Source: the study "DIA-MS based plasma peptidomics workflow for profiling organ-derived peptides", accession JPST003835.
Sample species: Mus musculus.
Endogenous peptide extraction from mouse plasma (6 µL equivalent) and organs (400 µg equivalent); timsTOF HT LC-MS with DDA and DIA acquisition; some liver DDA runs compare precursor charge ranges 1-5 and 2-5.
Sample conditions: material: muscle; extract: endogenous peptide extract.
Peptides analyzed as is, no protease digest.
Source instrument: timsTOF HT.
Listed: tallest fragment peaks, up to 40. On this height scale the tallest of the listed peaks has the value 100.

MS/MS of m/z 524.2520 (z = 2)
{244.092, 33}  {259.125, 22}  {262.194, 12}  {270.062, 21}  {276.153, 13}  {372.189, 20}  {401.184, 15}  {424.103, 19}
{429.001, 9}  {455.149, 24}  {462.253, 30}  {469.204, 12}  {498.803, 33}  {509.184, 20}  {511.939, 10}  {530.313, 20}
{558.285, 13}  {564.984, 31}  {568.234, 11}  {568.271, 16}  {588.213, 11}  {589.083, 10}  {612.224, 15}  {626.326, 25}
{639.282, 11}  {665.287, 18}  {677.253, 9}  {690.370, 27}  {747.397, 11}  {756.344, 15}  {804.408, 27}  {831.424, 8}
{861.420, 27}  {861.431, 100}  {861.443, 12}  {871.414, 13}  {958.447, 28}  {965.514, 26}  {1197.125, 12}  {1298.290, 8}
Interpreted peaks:
m/z 276.153: y2
m/z 462.253: y4
m/z 690.370: y6
m/z 747.397: y7
m/z 804.408: y8
m/z 861.431: y9
m/z 244.092: b3
m/z 259.125: y2-NH3
m/z 958.447: y10-H2O
m/z 455.149: b6-H2O
m/z 568.234: b7-H2O
First choice: ADGGGDISVKE, secure
Modified residues: none
Matched intensity: 41%
Backbone bonds with an ion: 6 of 10
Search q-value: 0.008
Source protein: Troponin C, skeletal muscle (Tnnc2, P20801)
Protein's organism: Mus musculus
Order not shown by the fragments: A1-D2, D6-I7, S8-V9, K10-E11